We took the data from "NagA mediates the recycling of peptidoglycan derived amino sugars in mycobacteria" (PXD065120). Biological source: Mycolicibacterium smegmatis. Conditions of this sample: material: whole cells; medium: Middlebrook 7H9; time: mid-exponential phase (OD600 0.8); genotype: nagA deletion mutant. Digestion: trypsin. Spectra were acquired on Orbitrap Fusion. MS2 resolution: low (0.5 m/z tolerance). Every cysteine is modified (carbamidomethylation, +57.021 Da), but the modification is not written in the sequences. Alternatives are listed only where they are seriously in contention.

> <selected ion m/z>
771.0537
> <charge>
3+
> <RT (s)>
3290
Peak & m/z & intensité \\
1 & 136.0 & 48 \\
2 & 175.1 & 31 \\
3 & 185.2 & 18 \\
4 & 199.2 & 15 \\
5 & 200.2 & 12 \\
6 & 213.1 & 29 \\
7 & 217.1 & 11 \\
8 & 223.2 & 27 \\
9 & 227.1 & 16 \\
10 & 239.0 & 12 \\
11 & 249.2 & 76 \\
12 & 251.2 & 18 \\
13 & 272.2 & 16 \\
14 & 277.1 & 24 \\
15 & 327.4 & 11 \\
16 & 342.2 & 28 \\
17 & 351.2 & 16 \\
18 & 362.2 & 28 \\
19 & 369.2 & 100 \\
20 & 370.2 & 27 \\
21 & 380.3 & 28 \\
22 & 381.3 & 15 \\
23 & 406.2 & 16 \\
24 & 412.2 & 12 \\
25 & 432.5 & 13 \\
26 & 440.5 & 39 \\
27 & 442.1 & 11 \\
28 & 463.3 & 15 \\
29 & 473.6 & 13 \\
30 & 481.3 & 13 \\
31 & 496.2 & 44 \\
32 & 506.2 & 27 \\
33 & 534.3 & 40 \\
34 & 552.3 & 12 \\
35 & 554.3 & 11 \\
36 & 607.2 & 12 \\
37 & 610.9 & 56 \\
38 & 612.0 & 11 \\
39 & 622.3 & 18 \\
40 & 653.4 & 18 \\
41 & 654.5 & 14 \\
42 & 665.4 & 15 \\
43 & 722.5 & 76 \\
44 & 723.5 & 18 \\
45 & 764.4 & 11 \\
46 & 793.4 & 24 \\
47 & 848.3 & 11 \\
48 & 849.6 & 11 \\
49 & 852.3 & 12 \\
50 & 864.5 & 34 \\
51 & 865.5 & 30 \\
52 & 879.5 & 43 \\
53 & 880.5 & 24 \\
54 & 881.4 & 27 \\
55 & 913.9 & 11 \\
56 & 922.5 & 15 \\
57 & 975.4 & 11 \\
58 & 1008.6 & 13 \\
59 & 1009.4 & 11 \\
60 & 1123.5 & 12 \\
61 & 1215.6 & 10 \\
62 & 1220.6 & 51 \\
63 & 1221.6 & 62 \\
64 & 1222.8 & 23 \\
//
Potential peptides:
- ELHTAIAGAVGAPDEPEFHPPR, confident, 99%
PTMs: none
Elemental formula: C103H155N29O32
Monoisotopic mass: 2310.1393 Da
Precursor error: -0.0 ppm
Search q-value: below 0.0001
From protein: UDP-glucose 4-epimerase (MSMEG_6142, A0R5C5)
Residues: 250-271
Observed mass: 2310.139 Da
Labelled peaks: 175.1: y_1, 272.2: y_2, 369.2: y_3, 185.2: y_3(2+), 506.2: y_4, 653.4: y_5, 327.4: y_5(2+), 879.5: y_7, 440.5: y_7(2+), 1008.6: y_8, 1123.5: y_9, 1220.6: y_10, 380.3: b_3, 481.3: b_4, 552.3: b_5, 665.4: b_6, 793.4: b_8, 864.5: b_9, 351.2: y_3-18, 764.4: y_6-18, 362.2: b_3-18, 463.3: b_4-18, 534.3: b_5-18, 610.9: y_10(2+) or y_18(3+), 370.2: y_3 13C